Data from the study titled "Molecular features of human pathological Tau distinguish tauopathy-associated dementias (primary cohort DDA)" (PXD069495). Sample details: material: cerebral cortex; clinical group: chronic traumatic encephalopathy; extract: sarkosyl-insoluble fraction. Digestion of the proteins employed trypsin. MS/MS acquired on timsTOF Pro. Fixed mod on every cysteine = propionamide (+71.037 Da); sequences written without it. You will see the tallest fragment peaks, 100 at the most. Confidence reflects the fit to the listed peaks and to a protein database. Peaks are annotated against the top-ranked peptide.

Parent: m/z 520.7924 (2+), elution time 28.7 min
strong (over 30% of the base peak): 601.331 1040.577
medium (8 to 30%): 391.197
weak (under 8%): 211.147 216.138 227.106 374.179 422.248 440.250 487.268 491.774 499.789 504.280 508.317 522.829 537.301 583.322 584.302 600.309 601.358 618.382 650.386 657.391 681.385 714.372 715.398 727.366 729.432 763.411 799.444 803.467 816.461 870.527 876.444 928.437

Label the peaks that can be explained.
  601.331 y5
  1040.577 precursor
  391.197 y3
  504.280 y4
  583.322 y5-H2O
  729.432 y6
  816.461 y7
  650.386 b6
  584.302 y5-NH3
  422.248 b4-H2O
  537.301 b5
  799.444 y7-NH3
  440.250 b4

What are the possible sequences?
  (pyro)-QLSKPLSER [firm]

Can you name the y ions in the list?
y3, y4, y5, y6 and y7.

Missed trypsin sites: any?
It has none.

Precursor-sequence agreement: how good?
Compared with the calculated m/z (520.7904), the error amounts to +3.9 ppm.

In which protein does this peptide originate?
Phosphofurin acidic cluster sorting protein 1 (PACS1, Q6VY07), residues 517 to 525.